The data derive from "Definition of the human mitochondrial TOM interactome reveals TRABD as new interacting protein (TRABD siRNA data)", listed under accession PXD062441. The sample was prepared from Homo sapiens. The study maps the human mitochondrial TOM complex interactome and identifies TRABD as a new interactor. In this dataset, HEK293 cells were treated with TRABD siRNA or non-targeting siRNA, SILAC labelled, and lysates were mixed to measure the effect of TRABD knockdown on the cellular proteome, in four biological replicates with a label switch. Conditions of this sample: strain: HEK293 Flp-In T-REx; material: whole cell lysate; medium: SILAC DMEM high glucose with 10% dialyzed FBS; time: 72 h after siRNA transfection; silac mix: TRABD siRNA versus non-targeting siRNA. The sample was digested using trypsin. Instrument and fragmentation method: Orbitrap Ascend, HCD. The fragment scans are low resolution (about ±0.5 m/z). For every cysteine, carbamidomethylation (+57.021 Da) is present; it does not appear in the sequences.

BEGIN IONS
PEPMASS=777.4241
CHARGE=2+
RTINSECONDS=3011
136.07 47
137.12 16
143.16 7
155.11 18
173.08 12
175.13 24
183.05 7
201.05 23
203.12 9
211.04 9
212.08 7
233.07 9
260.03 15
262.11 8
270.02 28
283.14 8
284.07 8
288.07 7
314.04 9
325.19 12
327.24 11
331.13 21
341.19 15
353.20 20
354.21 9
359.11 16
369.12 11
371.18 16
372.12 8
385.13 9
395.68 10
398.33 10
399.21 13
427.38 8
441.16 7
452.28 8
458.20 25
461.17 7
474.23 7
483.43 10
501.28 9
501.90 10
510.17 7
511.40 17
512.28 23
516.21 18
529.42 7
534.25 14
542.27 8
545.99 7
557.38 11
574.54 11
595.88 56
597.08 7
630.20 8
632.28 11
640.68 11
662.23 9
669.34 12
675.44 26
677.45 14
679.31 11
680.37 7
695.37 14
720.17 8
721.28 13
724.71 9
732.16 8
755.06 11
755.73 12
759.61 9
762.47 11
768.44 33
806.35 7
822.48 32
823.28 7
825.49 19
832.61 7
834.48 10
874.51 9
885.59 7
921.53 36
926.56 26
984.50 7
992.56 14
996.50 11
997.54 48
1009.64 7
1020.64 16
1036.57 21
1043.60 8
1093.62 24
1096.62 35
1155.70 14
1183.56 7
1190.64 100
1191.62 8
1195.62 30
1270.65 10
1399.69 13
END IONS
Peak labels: 155.11 y1, 175.13 a2, 203.12 b2, 260.03 b3, 325.19 y3, 331.13 a4, 341.19 b4-H2O, 359.11 b4, 458.20 b5, 529.42 a6, 557.38 b6, 669.34 y6, 825.49 y8, 885.59 b10, 926.56 y9, 997.54 y10, 1096.62 y11, 1195.62 y12, 1399.69 b15
ID: AMGVVVATGVNTEIGK(+8) - 0.99
Elemental formula: C60[13C]6H116N16[15N]2O22S
Intensity explained: 24%
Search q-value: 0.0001
Organism: Homo sapiens
Measured neutral mass: 1552.834 Da